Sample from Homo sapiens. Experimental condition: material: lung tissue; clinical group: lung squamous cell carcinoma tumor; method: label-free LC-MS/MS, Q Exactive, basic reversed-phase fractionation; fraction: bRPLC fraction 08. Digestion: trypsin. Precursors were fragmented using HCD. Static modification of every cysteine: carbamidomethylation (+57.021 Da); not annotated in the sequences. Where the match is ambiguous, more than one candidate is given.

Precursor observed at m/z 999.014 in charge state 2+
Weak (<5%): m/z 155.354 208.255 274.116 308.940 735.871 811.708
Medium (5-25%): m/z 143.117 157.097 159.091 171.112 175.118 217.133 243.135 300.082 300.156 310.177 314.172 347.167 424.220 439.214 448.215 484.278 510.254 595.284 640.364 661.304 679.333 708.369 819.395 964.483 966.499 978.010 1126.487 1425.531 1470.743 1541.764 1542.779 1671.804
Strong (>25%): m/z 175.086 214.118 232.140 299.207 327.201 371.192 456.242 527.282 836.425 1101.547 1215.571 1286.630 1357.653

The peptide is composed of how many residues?
Its length is 18 residues.

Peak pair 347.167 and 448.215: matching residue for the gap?
The residue mass of threonine (T) is 101.048, which matches the gap of 101.048.

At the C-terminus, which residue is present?
Residue: arginine (R).

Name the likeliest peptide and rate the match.
[+43.0058]-LGLEALAANHQQLFTDGR (prob. 99%)

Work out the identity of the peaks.
m/z 175.118: y1
m/z 232.140: y2
m/z 347.167: y3
m/z 448.215: y4
m/z 595.284: y5
m/z 708.369: y6
m/z 836.425: y7
m/z 964.483: y8
m/z 1101.547: y9
m/z 1215.571: y10
m/z 1286.630: y11
m/z 1357.653: y12
m/z 679.333: y12++
m/z 1470.743: y13
m/z 735.871: y13++
m/z 1541.764: y14
m/z 157.097: b1
m/z 214.118: b2
m/z 327.201: b3
m/z 456.242: b4
m/z 527.282: b5
m/z 640.364: b6
m/z 819.395: y7-NH3
m/z 299.207: a3
m/z 143.117: internal GL-CO
m/z 171.112: internal GL
m/z 243.135: internal LE
m/z 300.156: internal GLE
m/z 314.172: internal LEA
m/z 371.192: internal GLEA

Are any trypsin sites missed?
It has none.

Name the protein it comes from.
Tyrosine--tRNA ligase, mitochondrial (YARS2, Q9Y2Z4), residues 146 to 163.

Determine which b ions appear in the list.
b1, b2, b3, b4, b5 and b6.